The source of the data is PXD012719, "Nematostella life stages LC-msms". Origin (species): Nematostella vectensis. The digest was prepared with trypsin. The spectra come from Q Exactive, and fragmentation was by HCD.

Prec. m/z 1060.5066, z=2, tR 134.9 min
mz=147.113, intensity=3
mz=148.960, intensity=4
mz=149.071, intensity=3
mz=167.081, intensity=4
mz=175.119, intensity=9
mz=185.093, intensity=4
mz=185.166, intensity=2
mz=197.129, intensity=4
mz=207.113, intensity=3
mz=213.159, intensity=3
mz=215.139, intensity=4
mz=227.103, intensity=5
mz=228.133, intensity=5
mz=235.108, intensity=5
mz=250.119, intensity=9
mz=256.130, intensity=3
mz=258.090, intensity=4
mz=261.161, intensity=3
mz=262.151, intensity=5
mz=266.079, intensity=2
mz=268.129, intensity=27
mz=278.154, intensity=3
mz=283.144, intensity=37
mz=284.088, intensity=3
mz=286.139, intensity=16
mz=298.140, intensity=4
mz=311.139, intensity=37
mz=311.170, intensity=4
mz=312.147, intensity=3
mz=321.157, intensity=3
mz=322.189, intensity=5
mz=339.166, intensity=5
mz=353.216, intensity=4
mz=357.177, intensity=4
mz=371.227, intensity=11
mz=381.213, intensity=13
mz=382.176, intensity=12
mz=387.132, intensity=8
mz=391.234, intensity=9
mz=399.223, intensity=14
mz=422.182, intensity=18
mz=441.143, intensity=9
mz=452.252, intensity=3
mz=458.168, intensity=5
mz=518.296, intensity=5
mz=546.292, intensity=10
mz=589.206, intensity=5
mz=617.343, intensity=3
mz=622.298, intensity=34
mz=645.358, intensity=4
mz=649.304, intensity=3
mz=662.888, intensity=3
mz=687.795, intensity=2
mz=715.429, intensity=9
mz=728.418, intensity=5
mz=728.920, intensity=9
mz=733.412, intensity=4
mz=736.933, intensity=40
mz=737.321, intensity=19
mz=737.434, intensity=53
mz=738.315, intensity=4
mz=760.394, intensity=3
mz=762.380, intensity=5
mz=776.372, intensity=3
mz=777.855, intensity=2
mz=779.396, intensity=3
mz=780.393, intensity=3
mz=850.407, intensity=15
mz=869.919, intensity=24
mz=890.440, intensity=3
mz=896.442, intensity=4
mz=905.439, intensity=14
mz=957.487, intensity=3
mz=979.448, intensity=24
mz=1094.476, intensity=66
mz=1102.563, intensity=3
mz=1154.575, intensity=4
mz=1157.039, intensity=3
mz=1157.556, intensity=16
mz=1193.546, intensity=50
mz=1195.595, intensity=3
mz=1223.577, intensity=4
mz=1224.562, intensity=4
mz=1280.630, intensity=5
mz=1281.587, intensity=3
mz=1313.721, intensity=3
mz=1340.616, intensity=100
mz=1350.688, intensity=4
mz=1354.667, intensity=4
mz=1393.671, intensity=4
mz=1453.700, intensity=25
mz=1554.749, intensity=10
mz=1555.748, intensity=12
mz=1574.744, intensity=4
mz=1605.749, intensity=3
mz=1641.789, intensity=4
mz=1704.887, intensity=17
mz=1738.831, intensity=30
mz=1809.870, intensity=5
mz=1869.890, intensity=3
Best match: FYAPSTIFVDEIDSIC(+57.02)SR
Assignment confidence: very high, 99%
Not ruled out: none close
Modified residues: carbamidomethylation on C16; Molecular formula: C95H142N22O31S; Precursor mass error: +2.6 ppm; Bonds covered: 15 of 17; From protein: Katanin p60 ATPase-containing subunit A1 (KATNA1, A7RMS0); Taxon: Nematostella vectensis; Neutral mass: 2118.999 Da; Order taken from the database: F1-Y2, S14-I15
Peak labels:
1340.616 → y11
1094.476 → y9
1193.546 → y10
283.144 → a2
311.139 → b2
622.298 → y5
1738.831 → y15
268.129 → internal PST-H2O
1453.700 → y12
869.919 → y15++
979.448 → y8
737.321 → y6
422.182 → y3
286.139 → internal PST
850.407 → y7
399.223 → internal PSTI
905.439 → y16++
1555.748 → y13 isotope
382.176 → b3
546.292 → internal PSTIF
1554.749 → y13
175.119 → y1
1809.870 → y16
262.151 → y2
762.380 → b7-H2O
235.108 → internal YA
197.129 → internal TI-H2O
185.093 → internal PS
1641.789 → y14
645.358 → internal PSTIFV
357.177 → internal APST
167.081 → internal PS-H2O
215.139 → internal TI
649.304 → b6-H2O
780.393 → b7
207.113 → internal YA-CO
261.161 → internal IF
256.130 → internal APS